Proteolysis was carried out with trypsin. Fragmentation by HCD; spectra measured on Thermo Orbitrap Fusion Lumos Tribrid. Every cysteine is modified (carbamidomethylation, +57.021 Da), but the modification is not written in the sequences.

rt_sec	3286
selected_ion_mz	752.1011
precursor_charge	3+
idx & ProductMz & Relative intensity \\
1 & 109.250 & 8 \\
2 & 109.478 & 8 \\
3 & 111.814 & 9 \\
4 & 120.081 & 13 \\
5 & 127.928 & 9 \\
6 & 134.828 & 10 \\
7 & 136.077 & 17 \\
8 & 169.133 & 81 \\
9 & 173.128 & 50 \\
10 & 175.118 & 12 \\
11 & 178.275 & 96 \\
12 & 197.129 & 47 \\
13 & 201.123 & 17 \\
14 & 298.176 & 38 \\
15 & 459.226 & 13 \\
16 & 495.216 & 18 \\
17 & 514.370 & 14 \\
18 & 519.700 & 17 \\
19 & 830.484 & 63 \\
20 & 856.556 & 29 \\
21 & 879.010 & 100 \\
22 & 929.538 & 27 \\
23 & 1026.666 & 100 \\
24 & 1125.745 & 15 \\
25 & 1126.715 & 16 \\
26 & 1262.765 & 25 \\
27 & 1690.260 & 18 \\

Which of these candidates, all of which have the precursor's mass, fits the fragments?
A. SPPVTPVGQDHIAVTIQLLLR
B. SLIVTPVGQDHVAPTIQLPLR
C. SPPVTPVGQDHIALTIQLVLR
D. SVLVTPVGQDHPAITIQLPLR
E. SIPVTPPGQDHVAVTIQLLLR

E (SIPVTPPGQDHVAVTIQLLLR). Matched b and y ions by option: 4 for A, 2 for B, 2 for C, 1 for D and 10 for E.

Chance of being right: 0.99
Explained peaks:
1026.666	y9
879.010	y16++
169.133	int(PV-CO)
830.484	y15++
173.128	a2
197.129	int(PV)
298.176	b3
856.556	y7
929.538	y17++
495.216	int(PPGQD)
201.123	b2
1125.745	y10
514.370	y4
175.118	y1